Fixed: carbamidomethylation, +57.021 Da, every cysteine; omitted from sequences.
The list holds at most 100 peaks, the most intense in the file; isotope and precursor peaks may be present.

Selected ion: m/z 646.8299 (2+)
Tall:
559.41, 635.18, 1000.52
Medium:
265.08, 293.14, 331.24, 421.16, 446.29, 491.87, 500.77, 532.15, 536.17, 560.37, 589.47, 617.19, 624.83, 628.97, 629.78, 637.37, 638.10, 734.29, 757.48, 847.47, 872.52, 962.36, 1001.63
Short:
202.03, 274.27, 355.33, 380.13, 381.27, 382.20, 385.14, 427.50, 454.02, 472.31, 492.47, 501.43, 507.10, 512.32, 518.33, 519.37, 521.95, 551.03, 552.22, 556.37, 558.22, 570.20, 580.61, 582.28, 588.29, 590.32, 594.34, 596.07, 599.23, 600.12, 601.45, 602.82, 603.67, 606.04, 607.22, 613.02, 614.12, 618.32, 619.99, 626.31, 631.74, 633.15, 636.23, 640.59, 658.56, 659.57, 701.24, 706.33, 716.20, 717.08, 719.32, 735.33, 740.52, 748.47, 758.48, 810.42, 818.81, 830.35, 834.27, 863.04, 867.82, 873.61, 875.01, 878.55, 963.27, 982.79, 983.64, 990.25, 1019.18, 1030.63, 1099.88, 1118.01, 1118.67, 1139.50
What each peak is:
274.27 y2
331.24 y3
446.29 y4
559.41 y5
757.48 y7
872.52 y8
1000.52 y9
500.77 y9^2
293.14 b2
421.16 b3
536.17 b4
635.18 b5
734.29 b6
847.47 b7
962.36 b8
1118.67 b10
740.52 y7-NH3
983.64 y9-NH3
491.87 y9-H2O^2
617.19 b5-H2O
830.35 b7-NH3
265.08 a2
706.33 a6
638.10 prec-H2O^2
560.37 y5+i
618.32 b5-H2O+i
636.23 b5+i
735.33 b6+i
758.48 y7+i
873.61 y8+i
963.27 b8+i
1001.63 y9+i
Best match: YEQDVVLDGVR (confident)
Formula: C56H89N15O20 | Theoretical neutral mass: 1291.6408 Da | Mass error: +3.4 ppm | Share of listed intensity explained: 61% | Source protein: Mitochondrial processing peptidase alpha subunit, putative (Tb11.02.1480, Q386B6) | Precursor neutral mass: 1291.645 Da | Order not shown by the fragments: Y1-E2

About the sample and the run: The sample analysed here came from Trypanosoma brucei. Recorded for this sample: material: cell lysate; treatment: affinity pull-down with TbUMSBP2 bait; extract: high-salt eluate, SDS-PAGE gel band, tryptic digest. Enzyme: trypsin. Fragmentation was carried out by CID, with LTQ Orbitrap as the instrument. Expect fragment mass errors of up to 0.5 m/z.